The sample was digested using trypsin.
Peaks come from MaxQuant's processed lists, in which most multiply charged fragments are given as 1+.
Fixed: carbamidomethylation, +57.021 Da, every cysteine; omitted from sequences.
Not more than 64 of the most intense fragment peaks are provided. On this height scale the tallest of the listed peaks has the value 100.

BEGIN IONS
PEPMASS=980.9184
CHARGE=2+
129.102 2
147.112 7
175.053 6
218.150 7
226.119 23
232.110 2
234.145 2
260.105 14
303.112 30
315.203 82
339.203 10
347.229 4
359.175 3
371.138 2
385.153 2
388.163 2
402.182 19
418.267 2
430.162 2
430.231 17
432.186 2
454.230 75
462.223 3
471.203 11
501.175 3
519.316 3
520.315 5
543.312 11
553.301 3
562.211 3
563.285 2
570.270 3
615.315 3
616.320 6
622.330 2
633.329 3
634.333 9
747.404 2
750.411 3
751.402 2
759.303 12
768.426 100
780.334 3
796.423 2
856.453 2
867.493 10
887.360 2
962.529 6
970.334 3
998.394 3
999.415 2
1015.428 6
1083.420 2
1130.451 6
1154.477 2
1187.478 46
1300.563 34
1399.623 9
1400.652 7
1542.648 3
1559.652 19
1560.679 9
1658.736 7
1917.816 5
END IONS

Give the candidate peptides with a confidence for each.
(+43.01)-MQVCVLGDQQHCDEAK
Probability: 85%
Runners-up: anything else (prob. 15%)

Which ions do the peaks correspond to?
129.102 -> y1-H2O, 147.112 -> y1, 175.053 -> b1, 218.150 -> y2, 303.112 -> b2, 359.175 -> int(VCV), 385.153 -> b3-NH3, 388.163 -> int(QVC), 402.182 -> b3, 462.223 -> y4, 562.211 -> b4, 759.303 -> y6, 780.334 -> y13++, 887.360 -> y7, 998.394 -> y8-NH3, 1015.428 -> y8, 1130.451 -> y9, 1187.478 -> y10, 1300.563 -> y11, 1399.623 -> y12, 1542.648 -> y13-NH3, 1559.652 -> y13, 1658.736 -> y14

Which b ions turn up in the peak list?
b1, b2, b3 and b4.